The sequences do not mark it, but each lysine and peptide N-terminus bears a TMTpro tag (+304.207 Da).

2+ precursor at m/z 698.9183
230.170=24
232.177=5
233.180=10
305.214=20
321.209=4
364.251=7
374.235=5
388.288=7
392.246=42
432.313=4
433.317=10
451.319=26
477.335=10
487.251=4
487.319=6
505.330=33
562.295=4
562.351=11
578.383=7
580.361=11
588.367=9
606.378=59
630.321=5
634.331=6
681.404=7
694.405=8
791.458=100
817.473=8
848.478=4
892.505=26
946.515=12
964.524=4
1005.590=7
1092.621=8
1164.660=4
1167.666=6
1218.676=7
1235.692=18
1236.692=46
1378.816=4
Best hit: SITPNEK
How sure: almost certain
Alternatives: none
Chemical formula: C49[13C]14H107N11[15N]4O19; Bonds covered: 6 of 6; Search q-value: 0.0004; Stretches of unproven order: none
Fragment matches:
- 305.214: intact tag
- 364.251: a1
- 392.246: b1
- 451.319: y1
- 477.335: a2
- 487.319: b2-H2O
- 505.330: b2
- 562.351: y2-H2O
- 578.383: a3
- 580.361: y2
- 588.367: b3-H2O
- 606.378: b3
- 694.405: y3
- 791.458: y4
- 817.473: b5
- 892.505: y5
- 946.515: b6
- 1005.590: y6

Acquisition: The biological source of the sample is Mus musculus. Experimental condition: strain: C57BL/6J; genotype: wild type; mixed in run: ages 6, 15, 24 and 30 months. Digested with trypsin. Analysis was carried out on Orbitrap Fusion Lumos.